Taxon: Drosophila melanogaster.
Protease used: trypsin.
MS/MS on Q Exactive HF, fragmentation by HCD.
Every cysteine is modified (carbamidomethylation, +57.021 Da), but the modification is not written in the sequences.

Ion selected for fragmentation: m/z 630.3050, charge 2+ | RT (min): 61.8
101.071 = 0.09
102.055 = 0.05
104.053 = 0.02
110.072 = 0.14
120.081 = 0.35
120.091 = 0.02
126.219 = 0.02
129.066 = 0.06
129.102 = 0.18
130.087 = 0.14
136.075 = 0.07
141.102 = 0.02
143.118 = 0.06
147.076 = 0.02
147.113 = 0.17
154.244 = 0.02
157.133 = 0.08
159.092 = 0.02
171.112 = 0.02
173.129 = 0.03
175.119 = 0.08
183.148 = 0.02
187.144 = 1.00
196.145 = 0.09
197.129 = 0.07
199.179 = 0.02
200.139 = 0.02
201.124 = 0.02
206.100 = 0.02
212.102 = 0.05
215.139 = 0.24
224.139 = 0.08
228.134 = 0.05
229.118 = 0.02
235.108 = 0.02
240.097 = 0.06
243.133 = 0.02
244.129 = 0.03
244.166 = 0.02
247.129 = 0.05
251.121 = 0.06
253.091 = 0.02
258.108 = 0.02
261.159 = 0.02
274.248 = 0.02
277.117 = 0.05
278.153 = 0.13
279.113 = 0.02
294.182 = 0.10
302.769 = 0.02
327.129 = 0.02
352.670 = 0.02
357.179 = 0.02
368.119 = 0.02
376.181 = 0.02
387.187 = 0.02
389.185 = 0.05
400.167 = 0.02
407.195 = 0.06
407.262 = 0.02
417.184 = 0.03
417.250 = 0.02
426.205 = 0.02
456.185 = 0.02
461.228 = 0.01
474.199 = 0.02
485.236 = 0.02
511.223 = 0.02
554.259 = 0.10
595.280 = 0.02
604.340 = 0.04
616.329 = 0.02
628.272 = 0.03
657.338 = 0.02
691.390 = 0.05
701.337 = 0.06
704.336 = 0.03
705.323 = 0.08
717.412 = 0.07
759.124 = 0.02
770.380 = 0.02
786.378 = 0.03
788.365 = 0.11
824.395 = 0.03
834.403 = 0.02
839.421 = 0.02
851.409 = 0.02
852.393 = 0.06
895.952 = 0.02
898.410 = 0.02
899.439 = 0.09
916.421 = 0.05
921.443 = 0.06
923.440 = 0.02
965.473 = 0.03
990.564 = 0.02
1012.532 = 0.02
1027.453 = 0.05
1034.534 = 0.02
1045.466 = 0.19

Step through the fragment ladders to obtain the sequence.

Since the precursor at m/z 630.3050 has charge 2+, its neutral mass is 1258.595 Da.

Stepping through the y ions from the C-terminus, beginning from water plus a proton (19.018):
y1 147.113: +128.095 = K
y2 278.153: +131.040 = M
y3 407.195: +129.042 = E
y4 554.259: +147.064 = F
y5 701.337: +147.078 = F
y6 788.365: +87.028 = S
y7 916.421: +128.056 = Q
y8 1045.466: +129.045 = E
Whole peptide (MH+) minus the last y ion: 214.14 = a gap that may be L/I + T (this step gives no order)

Together the steps give {214.14}EQSFFEMK, with each open stretch written as its mass.

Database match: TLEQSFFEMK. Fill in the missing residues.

214.14 Da is TL, whose residues add up to 214.132.
Total: 1258.590 Da calculated, 1258.595 Da from the precursor.

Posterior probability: 0.99
Assigned peaks:
187.144,a2
120.081,Imm-F
215.139,b2
1045.466,y8
129.102,y1-H2O
147.113,y1
130.087,y1-NH3
278.153,y2
788.365,y6
554.259,y4
101.071,Imm-Q
197.129,b2-H2O
240.097,internal-EQ-H2O
407.195,y3
701.337,y5
389.185,y3-H2O
1027.453,y8-H2O
102.055,Imm-E
916.421,y7
277.117,internal-FE
235.108,internal-SF
243.133,internal-LE
104.053,Imm-M
898.410,y7-H2O
258.108,internal-EQ